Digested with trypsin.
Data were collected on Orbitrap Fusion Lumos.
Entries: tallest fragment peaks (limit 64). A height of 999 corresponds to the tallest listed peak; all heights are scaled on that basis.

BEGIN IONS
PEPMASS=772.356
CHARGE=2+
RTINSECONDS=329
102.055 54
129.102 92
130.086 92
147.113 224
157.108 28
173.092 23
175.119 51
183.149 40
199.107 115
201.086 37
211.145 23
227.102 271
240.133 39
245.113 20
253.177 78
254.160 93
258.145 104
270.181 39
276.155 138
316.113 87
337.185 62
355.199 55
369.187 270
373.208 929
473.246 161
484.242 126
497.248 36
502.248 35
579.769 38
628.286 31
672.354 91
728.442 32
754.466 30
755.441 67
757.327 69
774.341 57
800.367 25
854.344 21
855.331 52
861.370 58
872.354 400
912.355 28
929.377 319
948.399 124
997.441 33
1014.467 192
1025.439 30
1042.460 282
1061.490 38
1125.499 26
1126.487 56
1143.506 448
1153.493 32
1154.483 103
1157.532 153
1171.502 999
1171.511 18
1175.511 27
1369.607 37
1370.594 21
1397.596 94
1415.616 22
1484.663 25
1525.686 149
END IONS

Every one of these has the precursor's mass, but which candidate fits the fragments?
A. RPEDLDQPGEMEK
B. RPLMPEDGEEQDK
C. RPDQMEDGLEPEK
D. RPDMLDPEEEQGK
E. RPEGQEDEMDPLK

The answer is C, RPDQMEDGLEPEK.

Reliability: 0.99
Peak annotations: y1 = 147.113 | y2 = 276.155 | y3 = 373.208 | y4 = 502.248 | y6 = 672.354 | b2 = 254.160 | b3 = 369.187 | b4 = 497.248 | b5 = 628.286 | b6 = 757.327 | b7 = 872.354 | b8 = 929.377 | b9 = 1042.460 | b10 = 1171.502 | b12 = 1397.596 | y1-H2O = 129.102 | y1-NH3 = 130.086 | y2-H2O = 258.145 | y3-H2O = 355.199 | y4-H2O = 484.242 | b7-H2O = 854.344 | b7-NH3 = 855.331 | b8-NH3 = 912.355 | b9-NH3 = 1025.439 | b10-H2O = 1153.493 | b10-NH3 = 1154.483 | a9 = 1014.467 | a10 = 1143.506 | a12 = 1369.607 | int. EP-CO = 199.107 | int. EP = 227.102 | imm(E) = 102.055